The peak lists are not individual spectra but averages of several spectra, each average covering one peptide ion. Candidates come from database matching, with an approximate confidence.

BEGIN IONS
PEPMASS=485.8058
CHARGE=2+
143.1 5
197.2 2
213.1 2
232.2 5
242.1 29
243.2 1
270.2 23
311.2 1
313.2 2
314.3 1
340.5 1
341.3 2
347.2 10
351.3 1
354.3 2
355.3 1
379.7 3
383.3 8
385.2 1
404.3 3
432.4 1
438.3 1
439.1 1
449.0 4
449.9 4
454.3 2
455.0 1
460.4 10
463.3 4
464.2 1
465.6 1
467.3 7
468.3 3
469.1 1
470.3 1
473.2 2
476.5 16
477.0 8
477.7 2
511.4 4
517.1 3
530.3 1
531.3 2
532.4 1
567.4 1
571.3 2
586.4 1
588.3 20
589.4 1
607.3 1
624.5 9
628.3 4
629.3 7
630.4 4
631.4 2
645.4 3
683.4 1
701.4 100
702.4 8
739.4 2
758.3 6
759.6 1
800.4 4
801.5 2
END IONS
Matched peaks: 347.2 y3, 460.4 y4, 588.3 y5, 701.4 y6, 270.2 b2, 383.3 b3, 511.4 b4, 624.5 b5, 571.3 y5-NH3, 242.1 a2, 476.5 p-H2O 2+, 589.4 y5 isotope, 702.4 y6 isotope
Candidate sequences:
1) LRLQLAEK - 0.90
Share of listed intensity explained: 66% | Bonds covered: 4 of 7 | Organism: Schizosaccharomyces pombe | Order taken from the database: L1-R2, A6-K8

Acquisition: The specimen is from Schizosaccharomyces pombe. Fragmentation used: CID. The fragment scans are low resolution (about ±0.5 m/z).